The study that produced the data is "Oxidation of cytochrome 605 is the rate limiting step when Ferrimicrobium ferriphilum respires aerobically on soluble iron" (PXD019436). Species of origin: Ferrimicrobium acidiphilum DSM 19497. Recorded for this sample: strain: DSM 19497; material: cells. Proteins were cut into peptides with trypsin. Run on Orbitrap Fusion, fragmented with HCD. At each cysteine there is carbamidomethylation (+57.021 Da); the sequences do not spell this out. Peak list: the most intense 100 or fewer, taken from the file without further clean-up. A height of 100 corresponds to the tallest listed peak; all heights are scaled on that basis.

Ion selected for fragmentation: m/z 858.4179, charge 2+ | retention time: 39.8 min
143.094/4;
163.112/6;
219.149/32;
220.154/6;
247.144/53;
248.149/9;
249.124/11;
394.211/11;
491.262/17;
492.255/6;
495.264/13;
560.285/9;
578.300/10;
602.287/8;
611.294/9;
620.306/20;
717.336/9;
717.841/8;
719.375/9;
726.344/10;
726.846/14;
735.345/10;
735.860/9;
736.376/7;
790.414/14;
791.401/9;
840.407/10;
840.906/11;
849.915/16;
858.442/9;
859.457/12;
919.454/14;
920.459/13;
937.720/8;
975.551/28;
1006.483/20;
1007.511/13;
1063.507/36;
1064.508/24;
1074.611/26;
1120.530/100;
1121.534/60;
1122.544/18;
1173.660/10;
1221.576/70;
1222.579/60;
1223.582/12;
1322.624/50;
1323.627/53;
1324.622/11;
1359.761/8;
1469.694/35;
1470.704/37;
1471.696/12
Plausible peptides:
#1 VFFTTGGSEAVESAWK (confidence 0.99)
Formula: C79H114N18O25
Calculated mass: 1714.8203 Da
Error: +0.6 ppm
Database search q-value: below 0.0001
Source protein: L-lysine--8-amino-7-oxononanoate transaminase (bioK1, A0A0D8FYE0)
Protein's organism: Ferrimicrobium acidiphilum
Residues the ladder does not order: V1-F2, S13-K16
Peak identities:
219.149: a2
220.154: a2 13C
247.144: b2
248.149: b2 13C
249.124: int(FT)
394.211: b3
491.262: y4
495.264: b4
578.300: b5-H2O
611.294: y12++
620.306: y5
719.375: y6
726.344: y14-H2O++
726.846: y14-H2O++ 13C
735.345: y14++
790.414: y7
919.454: y8
920.459: y8 13C
1006.483: y9
1063.507: y10
1064.508: y10 13C
1120.530: y11
1121.534: y11 13C
1122.544: y11 13C2
1221.576: y12
1222.579: y12 13C
1223.582: y12 13C2
1322.624: y13
1323.627: y13 13C
1324.622: y13 13C2
1469.694: y14
1470.704: y14 13C
1471.696: y14 13C2